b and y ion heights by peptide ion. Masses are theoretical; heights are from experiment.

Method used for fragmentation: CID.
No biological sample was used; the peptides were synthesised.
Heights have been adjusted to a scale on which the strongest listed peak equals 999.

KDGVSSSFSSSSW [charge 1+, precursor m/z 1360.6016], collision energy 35
400.219;22 b4+
466.193;20 y4+
487.251;74 b5+
553.225;62 y5+
574.283;144 b6+
661.315;176 b7+
700.294;76 y6+
787.326;46 y7+
808.384;505 b8+
874.358;67 y8+
895.416;454 b9+
961.390;152 y9+
982.448;405 b10+
1060.458;25 y10+
1069.480;557 b11+
1117.480;287 y11+
1156.512;999 b12+
1232.507;124 y12+

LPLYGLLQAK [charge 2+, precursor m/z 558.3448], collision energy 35
211.144;116 b2+
218.150;17 y2+
315.203;1 y6++
324.228;60 b3+
346.208;29 y3+
396.734;3 y7++
453.276;51 y8++
459.293;141 y4+
487.292;87 b4+
501.803;999 y9++
544.313;28 b5+
572.377;42 y5+
629.398;429 y6+
657.397;41 b6+
770.481;28 b7+
792.461;407 y7+
898.540;32 b8+
905.545;293 y8+
969.577;25 b9+
1002.598;64 y9+

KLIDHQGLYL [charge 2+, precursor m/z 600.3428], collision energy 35
242.186;13 b2+
295.165;187 y2+
304.182;1 b5++
355.270;39 b3+
368.211;5 b6++
396.722;14 b7++
408.249;9 y3+
423.211;1 y7++
453.264;187 b8++
465.271;10 y4+
470.297;87 b4+
534.795;999 b9++
536.295;10 y9++
593.329;29 y5+
607.356;49 b5+
730.388;68 y6+
735.415;75 b6+
792.436;30 b7+
845.415;69 y7+
905.520;334 b8+
958.499;69 y8+
1068.584;13 b9+
1071.583;80 y9+

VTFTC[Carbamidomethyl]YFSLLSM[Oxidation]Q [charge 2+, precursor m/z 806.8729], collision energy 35
294.112;122 y2+
348.192;30 b3+
381.144;584 y3+
449.239;61 b4+
494.228;534 y4+
607.312;310 y5+
609.270;86 b5+
694.344;999 y6+
772.333;313 b6+
841.412;441 y7+
919.402;566 b7+
1004.476;218 y8+
1006.434;126 b8+
1119.518;358 b9+
1164.506;131 y9+
1232.602;630 b10+
1265.554;60 y10+
1319.634;55 b11+
1412.622;5 y11+
1466.669;78 b12+

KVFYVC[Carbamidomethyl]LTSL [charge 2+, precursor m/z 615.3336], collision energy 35
219.134;144 y2+
228.171;17 b2+
319.189;9 b5++
320.182;74 y3+
375.239;122 b3+
399.204;8 b6++
433.266;58 y4+
506.270;44 b8++
538.302;191 b4+
549.786;166 b9++
593.296;949 y5+
637.371;999 b5+
692.365;145 y6+
797.401;99 b6+
855.428;113 y7+
910.486;179 b7+
1002.496;50 y8+
1011.533;334 b8+
1098.565;80 b9+
1101.565;2 y9+

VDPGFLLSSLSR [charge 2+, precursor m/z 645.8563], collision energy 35
215.103;5 b2+
262.151;11 y2+
312.155;1 b3+
331.695;2 y6++
369.177;3 b4+
375.235;10 y3+
388.237;1 y7++
462.267;31 y4+
490.282;1 y9++
516.245;47 b5+
538.809;999 y10++
549.299;61 y5+
596.322;22 y11++
629.329;40 b6+
662.383;52 y6+
742.413;49 b7+
775.467;66 y7+
829.445;23 b8+
916.477;7 b9+
922.536;11 y8+
979.557;7 y9+
1029.562;10 b10+
1076.610;37 y10+
1116.594;6 b11+
1191.637;1 y11+

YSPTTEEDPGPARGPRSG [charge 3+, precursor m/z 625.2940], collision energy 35
237.127;1 y5++
251.103;58 b2+
315.178;8 y6++
319.172;2 y3+
348.155;1 b3+
399.222;4 y8++
416.225;1 y4+
427.733;4 y9++
449.203;10 b4+
473.247;4 y5+
476.260;999 y10++
533.773;38 y11++
550.251;25 b5+
598.294;84 y12++
629.348;1 y6+
662.816;105 y13++
679.293;21 b6+
700.385;2 y7+
701.318;4 b13++
713.339;123 y14++
763.863;41 y15++
778.355;14 b15++
797.438;3 y8+
808.336;14 b7+
812.390;747 y16++
854.459;3 y9+
855.906;51 y17++
856.405;51 b16++
923.363;129 b8+
951.512;25 y10+
1020.416;3 b9+
1066.539;1 y11+
1077.437;4 b10+
1174.490;1 b11+
1195.581;1 y12+
1425.672;1 y14+
1458.650;1 b14+
1555.702;1 b15+

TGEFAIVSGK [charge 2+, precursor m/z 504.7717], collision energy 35
147.113;7 y1+
159.076;155 b2+
204.134;96 y2+
252.163;2 y5++
288.119;403 b3+
291.166;504 y3+
361.216;3 y7++
390.235;548 y4+
425.737;71 y8++
435.187;273 b4+
454.248;14 y9++
574.356;647 y6+
619.309;244 b6+
718.377;266 b7+
721.424;999 y7+
805.409;85 b8+
850.467;364 y8+
862.430;17 b9+
907.488;85 y9+

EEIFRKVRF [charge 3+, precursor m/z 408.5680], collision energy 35
166.086;17 y1+
211.132;31 y3++
259.092;42 b2+
275.179;27 y4++
338.177;6 b5++
372.177;3 b3+
421.256;112 y3+
426.764;999 y6++
451.758;5 b7++
483.306;589 y7++
519.245;1 b4+
529.809;470 b8++
547.827;35 y8++
549.351;47 y4+
675.346;2 b5+

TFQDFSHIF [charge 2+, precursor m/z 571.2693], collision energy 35
166.086;94 y1+
249.123;333 b2+
252.134;5 y4++
279.170;72 y2+
325.668;16 y5++
377.182;75 b3+
383.182;7 y6++
416.229;165 y3+
432.188;91 b7++
447.211;262 y7++
488.730;999 b8++
492.209;105 b4+
503.261;228 y4+
520.745;90 y8++
639.277;69 b5+
650.330;134 y5+
726.309;55 b6+
765.357;418 y6+
863.368;126 b7+
893.415;863 y7+
976.452;426 b8+
1040.484;8 y8+

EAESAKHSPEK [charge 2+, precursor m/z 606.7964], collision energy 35
201.087;20 b2+
276.155;49 y2+
299.153;11 y5++
330.130;21 b3+
363.201;15 y6++
373.208;157 y3+
377.180;13 b7++
417.162;70 b4+
442.235;48 y8++
460.240;92 y4+
469.222;25 b9++
488.199;44 b5+
506.757;41 y9++
533.744;39 b10++
542.275;99 y10++
597.299;999 y5+
616.294;48 b6+
725.394;29 y6+
753.353;17 b7+
796.431;15 y7+
840.385;388 b8+
883.463;18 y8+
937.437;58 b9+
1012.506;12 y9+
1066.480;102 b10+
1083.543;42 y10+

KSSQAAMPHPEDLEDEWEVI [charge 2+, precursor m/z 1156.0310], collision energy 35
360.213;4 y3+
502.262;20 b5+
546.292;16 y4+
573.299;44 b6+
640.290;3 b12++
675.335;18 y5+
704.340;101 b7+
761.354;24 b14++
790.362;16 y6+
801.392;29 b8+
818.867;93 b15++
869.885;6 y14++
883.388;80 b16++
905.404;12 y15++
919.404;25 y7+
938.451;216 b9+
940.922;26 y16++
976.428;146 b17++
1032.488;90 y8+
1035.504;31 b10+
1040.949;459 b18++
1048.468;26 y18++
1090.484;999 b19++
1091.984;181 y19++
1164.547;23 b11+
1276.558;9 y10+
1279.574;78 b12+
1373.611;106 y11+
1392.658;21 b13+
1510.670;15 y12+
1521.700;45 b14+
1607.722;191 y13+
1636.727;107 b15+
1738.763;38 y14+
1765.770;45 b16+
1809.800;8 y15+
1880.837;6 y16+
1951.849;6 b17+

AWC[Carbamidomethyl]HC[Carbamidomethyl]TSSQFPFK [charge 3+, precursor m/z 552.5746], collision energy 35
258.124;122 b2+
278.110;4 b4++
294.181;6 y2+
333.684;8 y5++
358.126;15 b5++
377.200;27 y6++
391.234;96 y3+
408.649;98 b6++
418.154;26 b3+
420.716;21 y7++
452.165;93 b7++
471.240;12 y8++
495.681;67 b8++
538.302;154 y4+
559.711;11 b9++
619.785;64 y10++
633.245;69 b10++
666.361;78 y5+
681.771;66 b11++
699.800;999 y11++
715.244;26 b5+
753.393;171 y6+
755.306;53 b12++
792.840;53 y12++
816.292;27 b6+
840.425;99 y7+
903.324;20 b7+
941.473;14 y8+
990.356;12 b8+
1101.503;14 y9+
1118.414;3 b9+
1265.483;2 b10+

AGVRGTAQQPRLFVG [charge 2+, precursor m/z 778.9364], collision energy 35
228.134;8 b3+
307.174;5 b7++
322.176;54 y3+
371.204;28 b8++
384.235;202 b4+
435.233;22 b9++
435.260;22 y4+
441.257;34 b5+
508.288;17 y9++
542.305;70 b6+
561.810;468 b11++
587.322;65 y11++
591.361;213 y5+
613.342;156 b7+
618.352;77 b12++
665.373;127 y12++
688.414;737 y6+
691.886;287 b13++
714.907;196 y13++
741.400;991 b8+
741.420;991 b14++
743.418;73 y14++
816.473;221 y7+
869.459;999 b9+
944.531;209 y8+
966.512;36 b10+
1015.568;271 y9+
1116.616;122 y10+
1122.613;9 b11+
1173.637;839 y11+
1382.765;4 b13+